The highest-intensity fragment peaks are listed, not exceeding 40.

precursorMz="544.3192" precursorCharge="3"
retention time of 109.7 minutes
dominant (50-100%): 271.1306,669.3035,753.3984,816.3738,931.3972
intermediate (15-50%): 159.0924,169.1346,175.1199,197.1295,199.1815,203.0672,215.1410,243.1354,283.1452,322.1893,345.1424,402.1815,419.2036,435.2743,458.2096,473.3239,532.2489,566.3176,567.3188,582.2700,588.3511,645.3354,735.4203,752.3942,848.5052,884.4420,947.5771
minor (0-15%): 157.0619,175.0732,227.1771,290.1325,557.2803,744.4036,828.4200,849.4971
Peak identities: 175.12: y1, 473.32: y4, 588.35: y5, 735.42: y6, 848.51: y7, 947.58: y8, 227.18: b2, 199.18: a2
Candidate: LLPSC[Carbamidomethyl]LVLFDGLKR
Confidence in the match: 99%
Modified residues: carbamidomethylation on C5 | Formula: C75H127N19O19S | Calculated monoisotopic mass: 1629.9276 Da | Precursor mass error: +5.0 ppm | Bonds covered: 7 of 13 | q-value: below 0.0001

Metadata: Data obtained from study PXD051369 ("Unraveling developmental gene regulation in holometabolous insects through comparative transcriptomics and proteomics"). In terms of species, the sample is from Bombyx mori. Sample conditions: material: whole animal; time: egg, freshly laid (white); stage: egg. Digestion of the proteins employed trypsin. The mass spectrometer used was Orbitrap Exploris 480, with HCD as the fragmentation method.